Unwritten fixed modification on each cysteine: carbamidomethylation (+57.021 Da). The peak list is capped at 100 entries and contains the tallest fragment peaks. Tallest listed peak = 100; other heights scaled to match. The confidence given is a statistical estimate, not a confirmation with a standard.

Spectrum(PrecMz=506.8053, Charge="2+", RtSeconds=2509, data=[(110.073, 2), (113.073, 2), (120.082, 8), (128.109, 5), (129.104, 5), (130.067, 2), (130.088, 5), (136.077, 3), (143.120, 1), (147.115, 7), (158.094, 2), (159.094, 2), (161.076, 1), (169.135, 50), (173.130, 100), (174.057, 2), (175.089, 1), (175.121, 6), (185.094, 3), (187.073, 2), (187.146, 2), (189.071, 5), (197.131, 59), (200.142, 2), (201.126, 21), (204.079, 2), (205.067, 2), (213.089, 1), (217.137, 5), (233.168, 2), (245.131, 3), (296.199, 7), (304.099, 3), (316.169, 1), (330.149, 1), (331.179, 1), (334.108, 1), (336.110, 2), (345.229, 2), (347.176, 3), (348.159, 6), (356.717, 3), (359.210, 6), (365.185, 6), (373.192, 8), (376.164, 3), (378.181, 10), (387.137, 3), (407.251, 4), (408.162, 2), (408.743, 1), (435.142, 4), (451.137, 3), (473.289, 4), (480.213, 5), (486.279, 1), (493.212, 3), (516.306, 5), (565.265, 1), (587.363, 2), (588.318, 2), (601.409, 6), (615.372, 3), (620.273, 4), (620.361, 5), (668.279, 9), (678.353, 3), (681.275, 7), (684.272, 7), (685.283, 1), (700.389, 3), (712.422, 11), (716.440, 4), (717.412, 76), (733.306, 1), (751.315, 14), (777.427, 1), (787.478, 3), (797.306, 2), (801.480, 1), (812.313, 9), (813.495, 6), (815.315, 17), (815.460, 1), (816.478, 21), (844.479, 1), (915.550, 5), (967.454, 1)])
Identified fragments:
175.12  y(1)
345.23  y(3)
473.29  y(4)
620.36  y(5)
717.41  y(6)
359.21  y(6)^2+
816.48  y(7)
408.74  y(7)^2+
915.55  y(8)
197.13  b(2)
296.20  b(3)
158.09  y(1)-NH3
700.39  y(6)-NH3
169.14  a(2)
373.19  internal PFQ
486.28  internal PFQL
120.08  immonium F
Top hit: PVVPFQLGR
Confidence: 0.99
Modified residues: none | Elemental formula: C48H77N13O11 | Intensity explained: 41% | Bonds covered: 7 of 8 | Taxon: Homo sapiens | Observed mass: 1011.596 Da | Stretches of unproven order: L7-G8

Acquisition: Source species: Homo sapiens. Fragmentation technique: HCD.